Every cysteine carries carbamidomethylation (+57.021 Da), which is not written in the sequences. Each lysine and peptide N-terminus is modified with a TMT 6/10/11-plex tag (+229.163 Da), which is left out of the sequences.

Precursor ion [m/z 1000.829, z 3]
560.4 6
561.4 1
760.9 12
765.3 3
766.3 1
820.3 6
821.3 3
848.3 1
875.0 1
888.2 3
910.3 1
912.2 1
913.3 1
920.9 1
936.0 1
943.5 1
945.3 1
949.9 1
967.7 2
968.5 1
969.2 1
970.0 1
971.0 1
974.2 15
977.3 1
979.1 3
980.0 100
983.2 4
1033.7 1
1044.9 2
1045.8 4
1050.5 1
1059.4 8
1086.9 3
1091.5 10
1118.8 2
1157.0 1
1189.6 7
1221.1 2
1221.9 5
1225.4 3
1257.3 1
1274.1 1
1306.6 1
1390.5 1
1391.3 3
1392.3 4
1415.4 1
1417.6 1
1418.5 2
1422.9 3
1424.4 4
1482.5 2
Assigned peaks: y3 +PSK 560.4; y5 +ME 820.3; y9++ 760.9; y14++ 1044.9; b4 765.3; b14++ 1091.5; y3 M+1 561.4; b4 M+1 766.3; y5 M+1 821.3
Rank 1: CVFEM[+15.9949]PNENDKLNDMEPSK
Reliability: high
Mods: oxidation on M5; From protein: Vesicle-associated membrane protein-associated protein A (VAPA, Q9P0L0); Residues: 128-146; Species: Homo sapiens; Order not shown by the fragments: C1-E4, P6-D10, K11-D14, M15-E16, P17-K19

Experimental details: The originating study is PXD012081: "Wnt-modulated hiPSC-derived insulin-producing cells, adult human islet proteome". Sample from Homo sapiens. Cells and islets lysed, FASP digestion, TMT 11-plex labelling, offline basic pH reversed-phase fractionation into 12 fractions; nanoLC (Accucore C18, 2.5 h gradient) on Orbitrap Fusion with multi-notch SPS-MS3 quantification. The digestion used trypsin. Instrument and fragmentation method: Orbitrap Fusion, CID. MS2 resolution: low (0.5 m/z tolerance).